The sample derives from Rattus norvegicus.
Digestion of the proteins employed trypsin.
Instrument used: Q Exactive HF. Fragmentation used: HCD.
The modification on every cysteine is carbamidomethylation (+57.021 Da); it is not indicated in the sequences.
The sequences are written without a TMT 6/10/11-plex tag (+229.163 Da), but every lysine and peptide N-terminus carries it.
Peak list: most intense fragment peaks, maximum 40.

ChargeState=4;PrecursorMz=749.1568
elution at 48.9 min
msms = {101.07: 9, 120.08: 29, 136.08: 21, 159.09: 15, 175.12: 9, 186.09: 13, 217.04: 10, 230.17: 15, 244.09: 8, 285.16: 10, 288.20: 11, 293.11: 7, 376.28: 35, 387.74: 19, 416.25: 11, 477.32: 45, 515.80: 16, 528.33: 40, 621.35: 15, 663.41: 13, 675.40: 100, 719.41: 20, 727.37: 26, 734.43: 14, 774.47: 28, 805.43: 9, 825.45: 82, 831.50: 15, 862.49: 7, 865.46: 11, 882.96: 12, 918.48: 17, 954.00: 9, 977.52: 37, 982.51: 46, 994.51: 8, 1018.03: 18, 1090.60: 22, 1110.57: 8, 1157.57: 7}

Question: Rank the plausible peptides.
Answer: GAGLFVGQAGAADPDKFQGMISELR (99%)

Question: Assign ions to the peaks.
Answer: 675.40 -> b5; 825.45 -> y12++; 982.51 -> y16++; 528.33 -> b4; 120.08 -> F immonium; 774.47 -> b6; 719.41 -> y10++; 1018.03 -> y17++; 918.48 -> y14++; 230.17 -> tag ion; 831.50 -> b7; 186.09 -> int(GQ); 882.96 -> y13++; 288.20 -> y2; 285.16 -> int(VGQ); 101.07 -> Q immonium; 805.43 -> y7; 175.12 -> y1; 954.00 -> y15++; 1110.57 -> y19++